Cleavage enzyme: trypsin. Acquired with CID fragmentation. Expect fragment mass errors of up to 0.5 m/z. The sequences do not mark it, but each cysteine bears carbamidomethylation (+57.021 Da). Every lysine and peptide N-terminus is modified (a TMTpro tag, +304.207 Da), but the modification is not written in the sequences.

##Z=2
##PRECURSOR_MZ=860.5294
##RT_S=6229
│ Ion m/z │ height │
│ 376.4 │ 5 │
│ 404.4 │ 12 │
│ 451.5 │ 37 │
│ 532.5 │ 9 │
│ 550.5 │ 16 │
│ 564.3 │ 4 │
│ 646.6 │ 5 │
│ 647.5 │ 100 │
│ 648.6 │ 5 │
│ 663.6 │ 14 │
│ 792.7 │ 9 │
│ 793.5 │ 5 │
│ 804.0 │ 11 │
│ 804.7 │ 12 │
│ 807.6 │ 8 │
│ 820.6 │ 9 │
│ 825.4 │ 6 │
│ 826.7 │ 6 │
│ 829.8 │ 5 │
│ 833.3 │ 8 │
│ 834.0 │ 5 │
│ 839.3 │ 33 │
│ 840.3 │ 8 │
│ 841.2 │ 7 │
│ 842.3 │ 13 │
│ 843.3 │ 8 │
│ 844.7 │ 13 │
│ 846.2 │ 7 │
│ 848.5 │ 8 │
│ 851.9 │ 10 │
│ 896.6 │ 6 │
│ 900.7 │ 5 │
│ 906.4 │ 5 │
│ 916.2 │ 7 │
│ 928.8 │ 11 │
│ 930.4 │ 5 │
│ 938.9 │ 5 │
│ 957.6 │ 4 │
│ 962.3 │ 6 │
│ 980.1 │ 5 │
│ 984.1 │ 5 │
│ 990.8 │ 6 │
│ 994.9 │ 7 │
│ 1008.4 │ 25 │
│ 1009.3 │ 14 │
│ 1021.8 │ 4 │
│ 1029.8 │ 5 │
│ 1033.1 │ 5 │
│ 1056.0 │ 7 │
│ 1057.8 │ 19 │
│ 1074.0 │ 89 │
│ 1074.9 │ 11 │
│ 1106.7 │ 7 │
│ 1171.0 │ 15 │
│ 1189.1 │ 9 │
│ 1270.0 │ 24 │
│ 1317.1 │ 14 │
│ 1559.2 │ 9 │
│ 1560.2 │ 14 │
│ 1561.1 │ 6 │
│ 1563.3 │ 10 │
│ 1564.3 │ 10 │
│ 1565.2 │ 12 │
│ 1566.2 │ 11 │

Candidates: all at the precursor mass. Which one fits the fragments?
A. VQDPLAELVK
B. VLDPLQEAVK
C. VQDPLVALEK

Result: A, VQDPLAELVK. Looking at matched b and y ions, we get 14 for A, 7 for B and 8 for C.

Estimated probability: 99%
Peak identities: y1 = 451.5, y2 = 550.5, y3 = 663.6, y4 = 792.7, y7 = 1074.0, y8 = 1189.1, y9 = 1317.1, b1 = 404.4, b2 = 532.5, b3 = 647.5, b6 = 928.8, b7 = 1057.8, b9 = 1270.0, y3-17 = 646.6, y7-18 = 1056.0, a1 = 376.4, a5 = 829.8, a6 = 900.7, a7 = 1029.8, b8 or y8-18 = 1171.0, precursor-18^2 = 851.9, b3 M+1 = 648.6, y4 M+1 = 793.5, y7 M+1 = 1074.9